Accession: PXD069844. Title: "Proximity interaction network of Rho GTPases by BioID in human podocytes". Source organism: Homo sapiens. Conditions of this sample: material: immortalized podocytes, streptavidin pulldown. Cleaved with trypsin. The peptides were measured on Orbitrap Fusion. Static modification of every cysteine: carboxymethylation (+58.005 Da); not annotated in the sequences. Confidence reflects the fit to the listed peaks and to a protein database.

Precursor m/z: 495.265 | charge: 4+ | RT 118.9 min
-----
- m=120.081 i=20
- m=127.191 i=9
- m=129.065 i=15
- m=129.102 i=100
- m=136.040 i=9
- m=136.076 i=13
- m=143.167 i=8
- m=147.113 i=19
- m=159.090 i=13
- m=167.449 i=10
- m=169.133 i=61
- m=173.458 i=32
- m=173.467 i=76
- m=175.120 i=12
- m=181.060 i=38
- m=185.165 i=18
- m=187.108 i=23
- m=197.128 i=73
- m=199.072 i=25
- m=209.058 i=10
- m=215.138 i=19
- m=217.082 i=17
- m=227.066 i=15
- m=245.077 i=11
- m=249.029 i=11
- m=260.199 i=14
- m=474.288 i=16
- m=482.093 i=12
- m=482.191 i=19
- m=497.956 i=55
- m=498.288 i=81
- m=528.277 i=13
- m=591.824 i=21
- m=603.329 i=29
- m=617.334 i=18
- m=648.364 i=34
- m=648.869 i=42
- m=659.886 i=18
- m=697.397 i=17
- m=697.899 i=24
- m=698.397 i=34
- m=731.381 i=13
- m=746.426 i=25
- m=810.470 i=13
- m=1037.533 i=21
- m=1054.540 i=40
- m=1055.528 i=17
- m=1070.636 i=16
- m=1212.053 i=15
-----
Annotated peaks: no assignments
Peptide: unassigned
Observed mass: 1977.031 Da